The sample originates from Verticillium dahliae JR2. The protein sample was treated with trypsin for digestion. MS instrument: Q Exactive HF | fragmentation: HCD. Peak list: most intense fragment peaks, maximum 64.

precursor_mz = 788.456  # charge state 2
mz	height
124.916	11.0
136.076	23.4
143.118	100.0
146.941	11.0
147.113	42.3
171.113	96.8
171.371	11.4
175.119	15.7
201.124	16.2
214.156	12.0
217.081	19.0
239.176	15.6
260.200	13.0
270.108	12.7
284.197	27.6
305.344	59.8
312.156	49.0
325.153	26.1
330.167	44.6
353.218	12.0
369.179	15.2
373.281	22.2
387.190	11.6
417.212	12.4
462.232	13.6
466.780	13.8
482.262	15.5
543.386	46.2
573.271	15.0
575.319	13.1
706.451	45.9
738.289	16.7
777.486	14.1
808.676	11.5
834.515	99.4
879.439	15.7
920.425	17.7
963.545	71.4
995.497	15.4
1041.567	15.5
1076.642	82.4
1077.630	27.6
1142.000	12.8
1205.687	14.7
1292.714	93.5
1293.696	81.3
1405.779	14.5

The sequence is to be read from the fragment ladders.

Given a precursor m/z of 788.456 and a charge of 2+, the neutral mass equals 1574.897 Da.

Here is the y series, read from the C-terminus and starting from water plus a proton (19.018):
y1 147.113: +128.095 = K
y2 260.200: +113.087 = L/I
y3 373.281: +113.081 = L/I
y5 543.386: +170.105 = tentatively A + V, or G + L/I, order unknown
y6 706.451: +163.065 = Y
y7 777.486: +71.035 = A
y8 834.515: +57.029 = G
y9 963.545: +129.030 = E
y10 1076.642: +113.097 = L/I
y11 1205.687: +129.045 = E
y12 1292.714: +87.027 = S
y13 1405.779: +113.065 = L/I
Going from the last y ion to the whole peptide (MH+): 170.13 = residues not identified by this step

Reading from the N-terminal end, the b series starts at a proton (1.007):
b2 171.113: +170.106 = tentatively A + V, or G + L/I, order unknown
b3 284.197: +113.084 = L/I

Partial sequence: [170.106 Da]LSELEGAY[170.105 Da]LLK. Mass does not tell L from I, so L stands for either.

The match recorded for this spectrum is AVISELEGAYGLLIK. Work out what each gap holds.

170.106 = AV (calculated 170.106)
170.105 = GL (calculated 170.106)
The peptide's calculated mass is 1574.892 Da.

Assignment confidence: confident, 99%
Annotated peaks: a2 at 143.12 | y8 at 834.52 | b2 at 171.11 | y12 at 1292.71 | y10 at 1076.64 | y9 at 963.55 | internal ISE-H2O at 312.16 | y5 at 543.39 | y6 at 706.45 | internal ISE at 330.17 | y1 at 147.11 | b3 at 284.20 | immonium Y at 136.08 | y3 at 373.28 | internal SE at 217.08 | internal IS at 201.12 | b5-H2O at 482.26 | y11 at 1205.69 | y13 at 1405.78 | y7 at 777.49 | y2 at 260.20 | b4-H2O at 353.22